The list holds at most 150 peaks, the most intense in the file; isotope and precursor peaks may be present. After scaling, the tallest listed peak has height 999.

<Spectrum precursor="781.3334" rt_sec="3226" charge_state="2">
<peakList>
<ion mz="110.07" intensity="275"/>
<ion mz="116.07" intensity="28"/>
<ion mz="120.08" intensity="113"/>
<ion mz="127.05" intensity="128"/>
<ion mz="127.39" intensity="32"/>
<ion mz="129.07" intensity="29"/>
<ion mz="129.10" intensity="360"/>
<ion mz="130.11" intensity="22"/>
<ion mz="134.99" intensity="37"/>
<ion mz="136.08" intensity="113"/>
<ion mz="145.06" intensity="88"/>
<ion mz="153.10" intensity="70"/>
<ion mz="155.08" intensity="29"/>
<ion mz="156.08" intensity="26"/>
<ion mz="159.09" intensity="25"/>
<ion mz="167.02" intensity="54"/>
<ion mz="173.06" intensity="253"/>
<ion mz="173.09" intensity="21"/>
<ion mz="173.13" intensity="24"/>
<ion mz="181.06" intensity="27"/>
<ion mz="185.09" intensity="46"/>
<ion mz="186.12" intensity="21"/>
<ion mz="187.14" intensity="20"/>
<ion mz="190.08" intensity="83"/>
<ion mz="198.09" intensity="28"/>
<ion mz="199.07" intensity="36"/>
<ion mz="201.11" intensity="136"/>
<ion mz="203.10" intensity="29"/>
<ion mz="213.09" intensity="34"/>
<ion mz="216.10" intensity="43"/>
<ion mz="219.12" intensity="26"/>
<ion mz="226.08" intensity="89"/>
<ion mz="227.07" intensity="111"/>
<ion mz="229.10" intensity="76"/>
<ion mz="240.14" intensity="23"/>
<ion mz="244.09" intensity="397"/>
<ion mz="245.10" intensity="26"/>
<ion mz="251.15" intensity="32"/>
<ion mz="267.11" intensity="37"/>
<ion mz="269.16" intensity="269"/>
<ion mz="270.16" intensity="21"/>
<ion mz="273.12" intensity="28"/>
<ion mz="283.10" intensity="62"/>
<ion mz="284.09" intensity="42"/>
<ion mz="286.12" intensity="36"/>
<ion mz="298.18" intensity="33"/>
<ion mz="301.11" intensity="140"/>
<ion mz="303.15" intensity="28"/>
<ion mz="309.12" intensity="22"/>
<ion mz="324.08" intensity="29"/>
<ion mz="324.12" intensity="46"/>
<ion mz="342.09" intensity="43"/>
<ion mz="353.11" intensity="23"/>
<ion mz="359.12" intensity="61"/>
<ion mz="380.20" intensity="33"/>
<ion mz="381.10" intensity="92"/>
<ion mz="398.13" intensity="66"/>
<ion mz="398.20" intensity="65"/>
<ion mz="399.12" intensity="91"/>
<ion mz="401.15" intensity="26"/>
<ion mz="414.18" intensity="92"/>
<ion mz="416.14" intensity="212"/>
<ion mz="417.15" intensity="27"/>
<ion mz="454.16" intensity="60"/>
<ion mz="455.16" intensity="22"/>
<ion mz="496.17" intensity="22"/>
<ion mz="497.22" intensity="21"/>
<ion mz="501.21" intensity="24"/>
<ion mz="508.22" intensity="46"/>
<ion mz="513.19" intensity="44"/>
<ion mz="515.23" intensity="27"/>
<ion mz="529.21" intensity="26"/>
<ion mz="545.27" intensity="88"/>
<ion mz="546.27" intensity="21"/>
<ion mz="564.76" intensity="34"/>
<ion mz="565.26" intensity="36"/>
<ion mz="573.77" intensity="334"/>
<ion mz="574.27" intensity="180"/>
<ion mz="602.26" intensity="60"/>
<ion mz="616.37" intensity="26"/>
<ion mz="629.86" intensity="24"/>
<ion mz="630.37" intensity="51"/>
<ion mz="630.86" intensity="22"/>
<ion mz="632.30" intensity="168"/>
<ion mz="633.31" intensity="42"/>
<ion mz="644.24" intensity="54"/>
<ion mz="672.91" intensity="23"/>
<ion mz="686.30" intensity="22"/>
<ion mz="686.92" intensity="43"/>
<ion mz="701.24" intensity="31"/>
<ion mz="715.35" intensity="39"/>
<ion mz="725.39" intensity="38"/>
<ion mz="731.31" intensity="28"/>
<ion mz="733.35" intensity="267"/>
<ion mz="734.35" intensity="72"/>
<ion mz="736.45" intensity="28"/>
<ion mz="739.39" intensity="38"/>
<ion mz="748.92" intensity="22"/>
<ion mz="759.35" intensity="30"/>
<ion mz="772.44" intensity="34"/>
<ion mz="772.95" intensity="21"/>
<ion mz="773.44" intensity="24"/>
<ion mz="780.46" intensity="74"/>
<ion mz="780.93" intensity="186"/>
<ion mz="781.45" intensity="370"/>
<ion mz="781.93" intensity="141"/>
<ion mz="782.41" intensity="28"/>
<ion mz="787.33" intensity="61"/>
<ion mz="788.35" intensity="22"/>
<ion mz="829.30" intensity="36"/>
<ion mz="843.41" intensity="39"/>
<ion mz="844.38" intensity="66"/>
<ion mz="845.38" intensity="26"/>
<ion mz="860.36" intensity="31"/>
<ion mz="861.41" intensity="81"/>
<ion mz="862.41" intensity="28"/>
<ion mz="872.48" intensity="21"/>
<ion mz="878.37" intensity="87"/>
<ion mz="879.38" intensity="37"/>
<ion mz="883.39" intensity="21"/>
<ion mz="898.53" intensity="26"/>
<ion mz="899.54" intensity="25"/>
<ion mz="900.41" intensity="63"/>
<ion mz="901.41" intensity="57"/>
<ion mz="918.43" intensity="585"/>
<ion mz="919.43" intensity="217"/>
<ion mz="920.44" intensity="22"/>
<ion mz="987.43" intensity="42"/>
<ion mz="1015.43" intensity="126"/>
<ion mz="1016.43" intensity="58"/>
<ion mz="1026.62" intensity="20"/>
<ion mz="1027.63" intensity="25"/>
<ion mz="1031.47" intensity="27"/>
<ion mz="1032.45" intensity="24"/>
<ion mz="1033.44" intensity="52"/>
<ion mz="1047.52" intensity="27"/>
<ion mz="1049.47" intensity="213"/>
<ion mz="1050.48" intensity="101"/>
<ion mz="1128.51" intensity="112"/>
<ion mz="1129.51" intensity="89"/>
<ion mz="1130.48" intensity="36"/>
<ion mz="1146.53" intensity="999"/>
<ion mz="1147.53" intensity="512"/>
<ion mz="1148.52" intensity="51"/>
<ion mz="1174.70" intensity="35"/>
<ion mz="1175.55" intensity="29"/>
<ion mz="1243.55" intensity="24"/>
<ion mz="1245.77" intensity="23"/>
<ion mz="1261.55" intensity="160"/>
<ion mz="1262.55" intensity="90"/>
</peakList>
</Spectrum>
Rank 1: GDQDPMGQTSFEHL
Estimated confidence: firm
Mods: none | Calculated monoisotopic mass: 1560.6515 Da | Intensity explained: 64% | Bonds covered: 11 of 13 | Source protein: Putative protein-lysine deacylase ABHD14B (ABHD14B, Q96IU4) | Location: 159-172 | Observed mass: 1560.652 Da | Residues whose order the peaks leave open: G1-D2, H13-L14
Assignments:
- y2, 269.16
- y3, 398.20
- y4, 545.27
- y5, 632.30
- y6, 733.35
- y7, 861.41
- y8, 918.43
- y9, 1049.47
- y10, 1146.53
- y10++, 573.77
- y11, 1261.55
- b2, 173.06
- b3, 301.11
- b4, 416.14
- b5, 513.19
- b6, 644.24
- y2-H2O, 251.15
- y3-H2O, 380.20
- y6-H2O, 715.35
- y7-H2O, 843.41
- y7-NH3, 844.38
- y9-NH3, 1032.45
- y10-H2O, 1128.51
- y10-H2O++, 564.76
- y10-NH3++, 565.26
- y11-H2O, 1243.55
- y12-H2O++, 686.30
- b3-H2O, 283.10
- b3-NH3, 284.09
- b4-H2O, 398.13
- b4-NH3, 399.12
- b5-NH3, 496.17
- a2, 145.06
- a3, 273.12
- internal DP-CO, 185.09
- internal PM-CO, 201.11
- internal DP, 213.09
- internal DQ-CO, 216.10
- internal PM, 229.10
- internal DQ, 244.09
- internal EH, 267.11
- internal PMG, 286.12
- internal DQD, 359.12
- internal DPMG, 401.15
- internal FEH, 414.18
- internal SFEH, 501.21
- internal PMGQT, 515.23
- internal PMGQTS, 602.26
- imm H, 110.07
- imm F, 120.08
- y2 isotope, 270.16
- b4 isotope, 417.15
- y4 isotope, 546.27
- y10++ isotope, 574.27
- y5 isotope, 633.31
- y6 isotope, 734.35
- y7 isotope, 862.41
- y8 isotope, 919.43
- y8 2nd isotope, 920.44
- y9 isotope, 1050.48
- y10-H2O isotope, 1129.51
- y10 isotope, 1147.53
- y11 isotope, 1262.55

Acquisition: Species in the dataset: Escherichia coli and Homo sapiens. Sample conditions: strain: A549; material: cells. The analysis was done without digesting the sample with a protease. The instrument in this experiment was Orbitrap Exploris 480; ions were fragmented by HCD.